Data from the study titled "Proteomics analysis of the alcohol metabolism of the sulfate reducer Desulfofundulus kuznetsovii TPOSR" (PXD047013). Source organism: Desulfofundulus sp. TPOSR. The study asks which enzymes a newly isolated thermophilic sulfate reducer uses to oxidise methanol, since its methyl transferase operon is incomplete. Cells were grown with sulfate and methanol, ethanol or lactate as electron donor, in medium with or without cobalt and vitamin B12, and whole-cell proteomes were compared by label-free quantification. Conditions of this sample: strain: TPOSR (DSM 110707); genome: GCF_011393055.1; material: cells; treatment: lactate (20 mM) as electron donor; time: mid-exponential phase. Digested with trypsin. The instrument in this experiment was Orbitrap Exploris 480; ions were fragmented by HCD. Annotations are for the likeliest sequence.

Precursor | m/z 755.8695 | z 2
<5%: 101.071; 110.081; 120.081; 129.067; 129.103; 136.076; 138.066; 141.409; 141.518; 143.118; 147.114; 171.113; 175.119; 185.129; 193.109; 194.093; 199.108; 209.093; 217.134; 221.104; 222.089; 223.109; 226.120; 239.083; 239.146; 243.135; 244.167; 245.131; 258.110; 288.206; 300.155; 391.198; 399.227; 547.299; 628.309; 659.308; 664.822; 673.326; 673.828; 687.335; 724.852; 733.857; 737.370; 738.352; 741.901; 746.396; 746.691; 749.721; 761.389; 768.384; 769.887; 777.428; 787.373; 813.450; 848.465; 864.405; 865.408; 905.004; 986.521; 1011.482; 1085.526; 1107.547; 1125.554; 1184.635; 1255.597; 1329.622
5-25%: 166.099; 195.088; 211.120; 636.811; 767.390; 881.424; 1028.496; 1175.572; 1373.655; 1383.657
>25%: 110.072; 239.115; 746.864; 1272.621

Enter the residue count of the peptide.
12 residues in total.

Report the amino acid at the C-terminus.
Phenylalanine [F].

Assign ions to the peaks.
391.198 → y3
547.299 → y4
767.390 → y6
881.424 → y7
1028.496 → y8
1175.572 → y9
1272.621 → y10
636.811 → y10++
1373.655 → y11
687.335 → y11++
239.115 → b2
673.326 → b11++
864.405 → y7-NH3
1011.482 → y8-NH3
1255.597 → y10-NH3
628.309 → y10-NH3++
221.104 → b2-H2O
664.822 → b11-NH3++
211.120 → a2
746.864 → precursor-H2O++
171.113 → int(TP-CO)
199.108 → int(TP)
217.134 → int(PF-CO)
226.120 → int(PQ)
245.131 → int(PF)
101.071 → Imm-Q
110.072 → Imm-H
120.081 → Imm-F
136.076 → Imm-Y
673.828 → b11++ isotope

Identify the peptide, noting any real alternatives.
HTPFFNGYRPQF
Confidence: 99%
Competing matches: -

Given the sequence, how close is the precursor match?
The expected m/z is 755.8649, making the error +6.0 ppm.

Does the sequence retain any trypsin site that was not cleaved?
No missed sites.